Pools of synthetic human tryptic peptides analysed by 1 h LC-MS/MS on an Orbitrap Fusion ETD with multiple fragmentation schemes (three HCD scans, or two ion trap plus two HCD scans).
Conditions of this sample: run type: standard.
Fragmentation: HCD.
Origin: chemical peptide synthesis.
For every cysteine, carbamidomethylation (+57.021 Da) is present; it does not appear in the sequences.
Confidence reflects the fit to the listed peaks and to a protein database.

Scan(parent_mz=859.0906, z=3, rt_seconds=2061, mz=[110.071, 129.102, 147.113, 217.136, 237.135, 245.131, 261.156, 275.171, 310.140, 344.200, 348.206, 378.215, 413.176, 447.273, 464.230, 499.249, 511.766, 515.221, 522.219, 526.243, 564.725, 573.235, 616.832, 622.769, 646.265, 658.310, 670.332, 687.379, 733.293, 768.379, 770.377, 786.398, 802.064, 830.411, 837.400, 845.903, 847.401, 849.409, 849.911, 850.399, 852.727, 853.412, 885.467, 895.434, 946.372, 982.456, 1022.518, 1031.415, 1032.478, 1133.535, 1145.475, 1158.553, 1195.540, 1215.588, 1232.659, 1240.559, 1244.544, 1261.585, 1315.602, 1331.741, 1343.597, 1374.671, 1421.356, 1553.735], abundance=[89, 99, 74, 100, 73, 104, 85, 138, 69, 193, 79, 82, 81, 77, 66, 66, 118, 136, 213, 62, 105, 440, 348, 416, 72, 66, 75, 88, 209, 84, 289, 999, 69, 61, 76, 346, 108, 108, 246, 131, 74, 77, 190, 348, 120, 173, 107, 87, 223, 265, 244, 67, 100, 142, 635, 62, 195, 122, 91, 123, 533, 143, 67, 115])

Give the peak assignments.
147.113 [y1 +K], 261.156 [y2 +N], 786.398 [y7], 885.467 [y8 +V], 1022.518 [y9 +H], 511.766 [y9^2], 1232.659 [y11 +PI], 616.832 [y11^2], 1331.741 [y12 +V], 515.221 [b4], 646.265 [b5 +M], 733.293 [b6 +S], 1031.415 [b9 +PSN], 1145.475 [b10 +N], 573.235 [b10^2], 1244.544 [b11 +V], 622.769 [b11^2], 1343.597 [b12 +V], 1553.735 [b14 +PI], 845.903 [b15^2 +H], 895.434 [b16^2 +V], 129.102 [y1-18], 768.379 [y7-18], 564.725 [b10-17^2], 1315.602 [a12], 853.412 [prec-17^3], 237.135 [int. HV], 348.206 [int. PIH], 413.176 [int. PSNN], 447.273 [int. VPIH], 110.071 [imm. H]

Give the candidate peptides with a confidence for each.
RENDMSPSNNVVPIHVPPTTENK
Probability: 99%